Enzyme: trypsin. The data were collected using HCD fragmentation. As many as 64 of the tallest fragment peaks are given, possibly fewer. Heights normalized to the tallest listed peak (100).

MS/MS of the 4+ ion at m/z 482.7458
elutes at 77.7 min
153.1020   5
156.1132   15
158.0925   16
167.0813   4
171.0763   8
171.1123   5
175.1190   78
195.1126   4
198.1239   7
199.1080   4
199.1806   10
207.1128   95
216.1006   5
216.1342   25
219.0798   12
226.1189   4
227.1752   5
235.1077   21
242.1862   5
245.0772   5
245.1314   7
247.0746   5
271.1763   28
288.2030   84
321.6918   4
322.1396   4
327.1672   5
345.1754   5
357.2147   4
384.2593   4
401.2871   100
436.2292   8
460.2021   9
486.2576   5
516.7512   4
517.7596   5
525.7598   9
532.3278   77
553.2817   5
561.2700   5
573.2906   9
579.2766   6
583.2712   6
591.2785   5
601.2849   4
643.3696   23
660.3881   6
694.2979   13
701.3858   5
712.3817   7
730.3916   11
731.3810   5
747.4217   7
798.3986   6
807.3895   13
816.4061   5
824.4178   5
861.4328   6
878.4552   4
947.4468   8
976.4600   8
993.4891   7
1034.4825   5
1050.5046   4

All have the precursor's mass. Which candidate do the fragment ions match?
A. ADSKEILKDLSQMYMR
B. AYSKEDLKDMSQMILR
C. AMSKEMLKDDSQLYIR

Result: B, AYSKEDLKDMSQMILR. The b and y ion matches total 1 for A, 16 for B and 4 for C.

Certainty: 99%
Fragment annotation:
y1	175.1190
y2	288.2030
y3	401.2871
y4	532.3278
y5	660.3881
y6	747.4217
y7	878.4552
y8	993.4891
b2	235.1077
b3	322.1396
b5	579.2766
b6	694.2979
b7	807.3895
b9	1050.5046
b9^2	525.7598
b10^2	591.2785
y1-17	158.0925
y2-17	271.1763
y3-17	384.2593
y6-17	730.3916
y7-17	861.4328
y8-17	976.4600
b5-18	561.2700
b9-18^2	516.7512
a2	207.1128
internal SK-18	198.1239
internal IL-28	199.1806
internal SK	216.1342
internal MS	219.0798
internal IL	227.1752
internal LK	242.1862
internal ED	245.0772
internal MI	245.1314
internal DM	247.0746
internal SKE-18	327.1672
internal SKE	345.1754
internal DLK	357.2147
internal SKED	460.2021
internal KEDL	486.2576